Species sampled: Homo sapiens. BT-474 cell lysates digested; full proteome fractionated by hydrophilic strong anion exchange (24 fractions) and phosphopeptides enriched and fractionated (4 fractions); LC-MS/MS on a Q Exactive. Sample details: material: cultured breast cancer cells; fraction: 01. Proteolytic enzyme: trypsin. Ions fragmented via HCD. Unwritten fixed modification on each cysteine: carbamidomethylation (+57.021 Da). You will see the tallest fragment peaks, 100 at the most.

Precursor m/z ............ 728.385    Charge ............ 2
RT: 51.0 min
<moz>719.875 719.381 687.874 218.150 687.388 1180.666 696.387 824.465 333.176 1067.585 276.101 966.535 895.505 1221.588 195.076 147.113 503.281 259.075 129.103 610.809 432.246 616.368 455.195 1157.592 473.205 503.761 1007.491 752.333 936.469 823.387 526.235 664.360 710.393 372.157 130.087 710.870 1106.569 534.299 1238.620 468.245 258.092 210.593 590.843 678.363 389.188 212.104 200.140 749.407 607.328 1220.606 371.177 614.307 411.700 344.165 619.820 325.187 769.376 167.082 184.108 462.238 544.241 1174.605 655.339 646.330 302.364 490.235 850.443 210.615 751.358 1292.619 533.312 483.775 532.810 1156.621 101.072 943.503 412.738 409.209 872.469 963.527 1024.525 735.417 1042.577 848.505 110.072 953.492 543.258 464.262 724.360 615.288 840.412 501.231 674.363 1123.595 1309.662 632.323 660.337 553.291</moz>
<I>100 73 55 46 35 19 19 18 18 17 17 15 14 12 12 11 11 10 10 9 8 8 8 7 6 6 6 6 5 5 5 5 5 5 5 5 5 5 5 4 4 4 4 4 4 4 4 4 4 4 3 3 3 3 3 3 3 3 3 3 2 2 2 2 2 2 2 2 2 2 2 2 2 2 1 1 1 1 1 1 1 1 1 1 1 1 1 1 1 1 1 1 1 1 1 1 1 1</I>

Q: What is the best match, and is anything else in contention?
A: QM[Oxidation]LTAAHALAVDAK (0.99)

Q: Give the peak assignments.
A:
147.113 y1
218.150 y2
333.176 y3
432.246 y4
503.281 y5
616.368 y6
824.465 y8
412.738 y8++
895.505 y9
966.535 y10
483.775 y10++
1067.585 y11
534.299 y11++
1180.666 y12
590.843 y12++
664.360 y13++
276.101 b2
389.188 b3
490.235 b4
769.376 b7
840.412 b8
953.492 b9
1024.525 b10
1123.595 b11
1238.620 b12
619.820 b12++
1309.662 b13
655.339 b13++
129.103 y1-H2O
130.087 y1-NH3
200.140 y2-H2O
212.104 b2-CH4SO
258.092 b2-H2O
259.075 b2-NH3
325.187 b3-CH4SO
371.177 b3-H2O
372.157 b3-NH3
473.205 b4-NH3
543.258 b5-H2O
544.241 b5-NH3
614.307 b6-H2O
615.288 b6-NH3
751.358 b7-H2O
752.333 b7-NH3
823.387 b8-NH3
411.700 b8-H2O++
936.469 b9-NH3
468.245 b9-H2O++
1007.491 b10-NH3
503.761 b10-H2O++
1106.569 b11-NH3
553.291 b11-H2O++
1220.606 b12-H2O
1221.588 b12-NH3
610.809 b12-H2O++
1292.619 b13-NH3
646.330 b13-H2O++
101.072 a1
462.238 a4
696.387 precursor-CH4SO++
719.381 precursor-H2O++
719.875 precursor-NH3++
110.072 Imm-H

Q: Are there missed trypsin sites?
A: It has none.

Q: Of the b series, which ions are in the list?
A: b2, b3, b4, b7, b8, b9, b10, b11, b12 and b13.